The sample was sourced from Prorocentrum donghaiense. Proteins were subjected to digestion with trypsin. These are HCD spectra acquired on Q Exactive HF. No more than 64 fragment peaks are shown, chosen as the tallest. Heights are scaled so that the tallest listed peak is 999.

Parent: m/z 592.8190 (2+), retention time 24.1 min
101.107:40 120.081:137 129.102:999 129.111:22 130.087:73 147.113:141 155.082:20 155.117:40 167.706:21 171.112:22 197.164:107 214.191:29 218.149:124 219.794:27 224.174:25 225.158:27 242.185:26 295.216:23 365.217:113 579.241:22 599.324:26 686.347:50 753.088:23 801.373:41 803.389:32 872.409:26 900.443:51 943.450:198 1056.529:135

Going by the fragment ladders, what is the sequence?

Charge 2+ and m/z 592.8190 put the neutral mass of the precursor at 1183.623 Da.

y ladder as read from the C-terminus, with water plus a proton (19.018) as the base:
y1 147.113: +128.095 = K
y2 218.149: +71.036 = A
y3 365.217: +147.068 = F
y5 599.324: +234.107 = a gap that fits A + Y, or F + S, or H + P (order open)
y6 686.347: +87.023 = S
y7 801.373: +115.026 = D
y8 872.409: +71.036 = A
y9 943.450: +71.041 = A
y10 1056.529: +113.079 = L/I
Taking the last y ion from MH+ leaves 128.10 = K

So far the sequence reads KLAADS[234.107 Da]FAK, with masses in place of the unread parts. L = Leu or Ile.

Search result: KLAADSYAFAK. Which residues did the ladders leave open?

234.107: YA, 234.100 by calculation
Peptide mass: 1183.624 Da (calculated).

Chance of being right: 0.99
Marked peaks:
101.107	a1
120.081	imm(F)
129.102	y1-H2O
130.087	y1-NH3
147.113	y1
214.191	a2
218.149	y2
224.174	b2-H2O
225.158	b2-NH3
242.185	b2
295.216	b3-H2O
365.217	y3
599.324	y5
686.347	y6
801.373	y7
803.389	b8-NH3
872.409	y8
943.450	y9
1056.529	y10